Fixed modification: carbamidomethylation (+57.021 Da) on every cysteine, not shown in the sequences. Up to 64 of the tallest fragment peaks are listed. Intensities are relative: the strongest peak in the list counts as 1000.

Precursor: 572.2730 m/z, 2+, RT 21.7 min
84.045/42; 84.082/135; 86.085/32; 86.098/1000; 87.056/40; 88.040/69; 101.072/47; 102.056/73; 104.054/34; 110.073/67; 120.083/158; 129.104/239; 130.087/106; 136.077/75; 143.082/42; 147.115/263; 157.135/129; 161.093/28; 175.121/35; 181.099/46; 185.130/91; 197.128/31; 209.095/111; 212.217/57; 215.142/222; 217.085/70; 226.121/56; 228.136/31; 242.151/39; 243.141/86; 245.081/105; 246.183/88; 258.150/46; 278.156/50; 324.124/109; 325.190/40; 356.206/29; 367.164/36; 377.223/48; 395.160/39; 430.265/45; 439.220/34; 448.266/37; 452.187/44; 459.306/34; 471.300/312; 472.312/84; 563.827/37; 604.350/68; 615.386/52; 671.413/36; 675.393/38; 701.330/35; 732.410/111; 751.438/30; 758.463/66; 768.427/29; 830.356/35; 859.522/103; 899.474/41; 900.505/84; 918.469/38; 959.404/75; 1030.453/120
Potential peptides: {"IAEEDFYEK": "near certain, 99%"}
Mods: none; Precursor mass error: +16.0 ppm; Intensity explained: 48%; Protein: DNA replication licensing factor MCM7 (MCM7, P33993); Location: 327-335; Taxon: Homo sapiens; Measured neutral mass: 1142.531 Da
What each peak is: 86.098 is imm L/I | 147.115 is y1 | 129.104 is y1-H2O | 120.083 is imm F | 84.082 is imm K-NH3 | 157.135 is a2 | 1030.453 is y8 | 130.087 is y1-NH3 | 185.130 is b2 | 959.404 is y7 | 136.077 is imm Y | 102.056 is imm E | 88.040 is imm D | 258.150 is y2-H2O | 84.045 is imm E-H2O | 701.330 is y5 | 830.356 is y6 | 439.220 is y3

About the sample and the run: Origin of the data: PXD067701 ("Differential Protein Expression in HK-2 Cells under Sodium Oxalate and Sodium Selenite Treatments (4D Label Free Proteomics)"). Sampled organism(s): Homo sapiens. Sample conditions: strain: HK-2; material: cells; treatment: sodium oxalate. Cleavage enzyme: trypsin. Fragment spectra were generated by HCD and measured on Q Exactive.